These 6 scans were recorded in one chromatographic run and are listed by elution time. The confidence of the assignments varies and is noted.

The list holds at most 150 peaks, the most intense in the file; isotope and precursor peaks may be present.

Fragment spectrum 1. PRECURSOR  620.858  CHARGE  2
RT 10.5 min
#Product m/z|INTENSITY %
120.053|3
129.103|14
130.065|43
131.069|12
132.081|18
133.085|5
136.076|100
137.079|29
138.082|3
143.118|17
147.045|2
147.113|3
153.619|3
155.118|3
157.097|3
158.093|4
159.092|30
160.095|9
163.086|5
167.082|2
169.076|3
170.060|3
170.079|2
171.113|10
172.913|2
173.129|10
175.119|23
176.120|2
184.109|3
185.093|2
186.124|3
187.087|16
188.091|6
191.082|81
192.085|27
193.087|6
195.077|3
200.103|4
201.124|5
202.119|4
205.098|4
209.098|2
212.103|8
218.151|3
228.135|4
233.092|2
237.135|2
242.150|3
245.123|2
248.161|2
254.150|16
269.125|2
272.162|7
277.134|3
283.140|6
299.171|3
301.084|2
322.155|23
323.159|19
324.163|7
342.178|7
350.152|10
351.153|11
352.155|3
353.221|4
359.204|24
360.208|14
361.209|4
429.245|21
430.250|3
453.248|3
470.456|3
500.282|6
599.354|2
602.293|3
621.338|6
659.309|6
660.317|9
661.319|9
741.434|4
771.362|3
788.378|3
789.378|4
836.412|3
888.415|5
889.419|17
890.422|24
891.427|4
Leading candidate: AVTVQAAVAPNAK as its M+1 isotope, fairly confident, 90%
Bonds covered: 8 of 12
Fragment ions:
ion	m/z
y1-H2O	129.103
a2	143.118
y1	147.113
b2	171.113
y2-NH3	201.124
y2	218.151
b3-H2O	254.150
b3	272.162
b4-H2O	353.221
y4	429.245
y4 13C	430.250
y5	500.282
y6	599.354
y8	741.434

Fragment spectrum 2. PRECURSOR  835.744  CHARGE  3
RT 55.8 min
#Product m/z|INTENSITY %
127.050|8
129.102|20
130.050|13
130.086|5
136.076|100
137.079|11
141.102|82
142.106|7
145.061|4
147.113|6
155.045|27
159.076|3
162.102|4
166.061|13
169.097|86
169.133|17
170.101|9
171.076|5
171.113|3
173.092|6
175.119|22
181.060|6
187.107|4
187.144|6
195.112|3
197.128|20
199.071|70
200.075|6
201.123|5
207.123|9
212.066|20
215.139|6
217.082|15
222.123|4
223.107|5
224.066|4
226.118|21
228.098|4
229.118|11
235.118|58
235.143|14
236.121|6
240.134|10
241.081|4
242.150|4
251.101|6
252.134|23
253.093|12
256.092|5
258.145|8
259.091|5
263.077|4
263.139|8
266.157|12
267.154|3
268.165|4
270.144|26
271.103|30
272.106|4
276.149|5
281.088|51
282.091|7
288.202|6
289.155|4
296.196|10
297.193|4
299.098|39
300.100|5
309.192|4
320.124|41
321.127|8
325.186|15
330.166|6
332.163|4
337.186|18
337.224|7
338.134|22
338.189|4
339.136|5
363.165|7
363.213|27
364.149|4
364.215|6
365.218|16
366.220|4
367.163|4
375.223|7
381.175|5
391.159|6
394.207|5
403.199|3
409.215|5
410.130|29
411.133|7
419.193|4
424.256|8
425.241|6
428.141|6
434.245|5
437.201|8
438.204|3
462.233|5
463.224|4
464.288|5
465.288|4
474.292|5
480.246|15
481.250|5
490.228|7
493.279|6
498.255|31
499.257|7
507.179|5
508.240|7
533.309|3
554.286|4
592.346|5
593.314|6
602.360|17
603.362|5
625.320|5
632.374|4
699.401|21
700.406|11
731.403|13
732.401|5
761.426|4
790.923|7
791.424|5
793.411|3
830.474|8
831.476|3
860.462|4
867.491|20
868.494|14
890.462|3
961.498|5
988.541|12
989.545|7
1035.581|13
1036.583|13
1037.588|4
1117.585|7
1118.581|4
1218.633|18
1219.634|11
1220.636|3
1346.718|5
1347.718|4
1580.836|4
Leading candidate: GN[Ammonia-loss]GSEPATLDPHKTEGTVESNILR, leaning, 70%
Fragment ions:
ion	m/z
a2	127.050
b2	155.045
y1	175.119
b3	212.066
internal GTV-H2O	240.134
internal PAT-H2O	252.134
internal GTV	258.145
internal PAT	270.144
a4	271.103
a4 13C	272.106
b4-H2O	281.088
b4-H2O 13C	282.091
y2	288.202
b4	299.098
b4 13C	300.100
internal TLD	330.166
internal PHK	363.213
internal PHK 13C	364.215
b5-H2O	410.130
b5-H2O 13C	411.133
b5	428.141
internal PATLD	498.255
internal PATLD 13C	499.257
b6-H2O	507.179
y5	602.360
y5 13C	603.362
y6	731.403
y6 13C	732.401
y14++	790.923
y14++ 13C	791.424
y7	830.474
y7 13C	831.476
y9	988.541
y9 13C	989.545
y10	1117.585
y10 13C	1118.581
y11	1218.633
y11 13C	1219.634
y11 13C2	1220.636
y12	1346.718
y12 13C	1347.718
y14	1580.836

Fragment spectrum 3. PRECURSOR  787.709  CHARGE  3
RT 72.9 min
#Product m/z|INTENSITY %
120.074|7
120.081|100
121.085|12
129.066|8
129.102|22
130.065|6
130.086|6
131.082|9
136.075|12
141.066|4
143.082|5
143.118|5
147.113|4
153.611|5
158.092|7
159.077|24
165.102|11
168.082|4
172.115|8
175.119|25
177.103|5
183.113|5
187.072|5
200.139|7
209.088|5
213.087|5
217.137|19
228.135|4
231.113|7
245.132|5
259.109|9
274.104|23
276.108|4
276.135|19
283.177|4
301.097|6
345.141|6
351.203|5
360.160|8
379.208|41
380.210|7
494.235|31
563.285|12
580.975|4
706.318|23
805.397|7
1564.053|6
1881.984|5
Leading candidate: TGDASLSLHNGVEFQVPDN[Deamidated]GFR, fairly confident, 90%
Bonds covered: 7 of 21
Fragment ions:
ion	m/z
F immonium	120.081
F immonium 13C	121.085
a2	131.082
b2-H2O	141.066
y1-NH3	158.092
b2	159.077
y1	175.119
internal DA	187.072
internal QV-CO	200.139
internal PD	213.087
internal QV	228.135
b3	274.104
internal FQ	276.135
b4	345.141
y3	379.208
y3 13C	380.210
y4	494.235
y6	706.318

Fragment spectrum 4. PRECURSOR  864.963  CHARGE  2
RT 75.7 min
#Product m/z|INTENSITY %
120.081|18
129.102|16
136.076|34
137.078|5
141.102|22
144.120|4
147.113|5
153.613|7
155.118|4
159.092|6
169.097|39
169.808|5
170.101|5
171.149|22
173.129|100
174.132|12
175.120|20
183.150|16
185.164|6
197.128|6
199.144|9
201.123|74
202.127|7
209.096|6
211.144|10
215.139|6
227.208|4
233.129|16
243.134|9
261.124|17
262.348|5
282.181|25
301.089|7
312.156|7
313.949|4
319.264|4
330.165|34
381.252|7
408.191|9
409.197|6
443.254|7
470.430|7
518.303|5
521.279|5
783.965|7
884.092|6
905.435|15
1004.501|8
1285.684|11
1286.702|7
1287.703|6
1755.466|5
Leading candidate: SLELPAIVGTNDITER as its M+1 isotope, fairly confident, 90%
Bonds covered: 7 of 15
Fragment ions:
ion	m/z
internal PA-CO	141.102
internal PA	169.097
internal PA 13C	170.101
a2	173.129
a2 13C	174.132
y1	175.120
internal LP-CO	183.150
internal IT-H2O	197.128
b2	201.123
b2 13C	202.127
internal LP	211.144
internal IT	215.139
internal LE	243.134
internal LPA	282.181
b3-H2O	312.156
b3	330.165
internal PAIV	381.252
b4	443.254
y4	518.303
y8	905.435
y9	1004.501
y12	1285.684

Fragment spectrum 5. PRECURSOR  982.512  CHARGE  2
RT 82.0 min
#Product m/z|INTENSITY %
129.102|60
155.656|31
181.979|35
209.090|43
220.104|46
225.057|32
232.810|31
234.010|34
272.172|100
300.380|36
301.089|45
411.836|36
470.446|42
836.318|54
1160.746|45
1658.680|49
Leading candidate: KLSEFTEMLQQAGIDPR as its M+1 isotope, tentative, 50%
Fragment ions:
ion	m/z
y2	272.172

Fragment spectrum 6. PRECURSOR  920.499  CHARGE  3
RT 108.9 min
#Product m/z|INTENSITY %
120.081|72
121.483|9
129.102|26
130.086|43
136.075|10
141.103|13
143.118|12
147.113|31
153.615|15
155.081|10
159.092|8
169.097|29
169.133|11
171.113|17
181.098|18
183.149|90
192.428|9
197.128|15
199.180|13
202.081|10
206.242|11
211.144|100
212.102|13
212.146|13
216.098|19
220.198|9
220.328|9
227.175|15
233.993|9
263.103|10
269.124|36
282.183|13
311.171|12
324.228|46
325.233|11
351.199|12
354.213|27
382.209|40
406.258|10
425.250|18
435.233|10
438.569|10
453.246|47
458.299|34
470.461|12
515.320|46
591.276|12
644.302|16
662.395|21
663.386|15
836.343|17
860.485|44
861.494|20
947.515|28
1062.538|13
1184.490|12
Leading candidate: FDTGGLAM[Oxidation]PGGGIAPLLLN[Deamidated]SPTFGPTIK, tentative, 40%; alternatively FDTGGLAM[Oxidation]PGGGIAPLLLNSPTFGPTIK as its M+1 isotope, doubtful, 35%; alternatively FDTGGLAMP[Oxidation]GGGIAPLLLNSPTFGPTIK as its M+1 isotope, doubtful, 15%
Fragment ions for the first candidate:
ion	m/z
F immonium	120.081
y1-H2O	129.102
y1-NH3	130.086
y1	147.113
internal PGG	212.102
internal TGG	216.098
b2	263.103
internal PGGG	269.124
internal IAP	282.183
internal PLL	324.228
internal PLL 13C	325.233
internal PGGGI	382.209
internal PGGGIA	453.246
y4	458.299
y5	515.320
b6	591.276
b7-H2O	644.302
y6	662.395
y8	860.485
y8 13C	861.494
y9	947.515
y10	1062.538

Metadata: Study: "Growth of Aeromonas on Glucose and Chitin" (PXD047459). Organisms in this study: Aeromonas bestiarum and Aeromonas rivuli. Two Aeromonas strains found in drinking water distribution systems were grown in biological triplicate shake flasks on M9 minimal medium with either glucose or amorphous chitin as the sole carbon (and, for chitin, nitrogen) source. Cell pellets and culture supernatants (secretome) were harvested at the growth plateau and analysed by label-free quantitative shotgun proteomics. The aim was to find the enzymes, transporters and pathways used to degrade and use chitin. Experimental condition: strain: DSM 13956; material: culture supernatant (secretome); medium: M9 minimal medium with amorphous chitin 0.5 g/L. Digest: trypsin. Instrument used: Q Exactive HF. Fragmentation used: HCD.